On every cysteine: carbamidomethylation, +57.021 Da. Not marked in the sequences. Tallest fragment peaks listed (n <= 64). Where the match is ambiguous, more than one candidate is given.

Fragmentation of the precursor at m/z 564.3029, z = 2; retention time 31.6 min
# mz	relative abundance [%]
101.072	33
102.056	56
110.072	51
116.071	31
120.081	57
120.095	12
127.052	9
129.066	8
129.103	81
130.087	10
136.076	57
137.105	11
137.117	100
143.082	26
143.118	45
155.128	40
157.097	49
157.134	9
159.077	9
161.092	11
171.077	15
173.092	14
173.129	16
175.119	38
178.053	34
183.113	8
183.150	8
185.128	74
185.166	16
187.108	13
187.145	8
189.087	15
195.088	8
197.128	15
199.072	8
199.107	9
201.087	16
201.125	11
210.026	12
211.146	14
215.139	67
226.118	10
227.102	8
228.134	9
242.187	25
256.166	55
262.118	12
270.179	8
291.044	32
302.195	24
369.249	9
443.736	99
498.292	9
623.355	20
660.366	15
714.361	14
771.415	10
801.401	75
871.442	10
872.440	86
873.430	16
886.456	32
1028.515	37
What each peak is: 102.056 immonium E | 129.103 a2 | 157.097 b2 | 185.128 y1 | 228.134 internal GVA | 256.166 b3 | 369.249 y3 | 498.292 y4 | 714.361 y6 | 801.401 y7 | 872.440 b9 | 1028.515 y10
Sequence: VGVASSEELAR(+10)
P(correct): 99%
Molecular formula: C40[13C]6H80N10[15N]4O18 | Theoretical neutral mass: 1126.5858 Da | Intensity explained: 32% | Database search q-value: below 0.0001 | Measured neutral mass: 1126.591 Da | Order not shown by the fragments: S6-E7

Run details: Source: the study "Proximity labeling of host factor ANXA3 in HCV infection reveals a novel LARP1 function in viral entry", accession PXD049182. Proteolysis: trypsin. The fragmentation method was HCD, and the measurements were made on Q Exactive.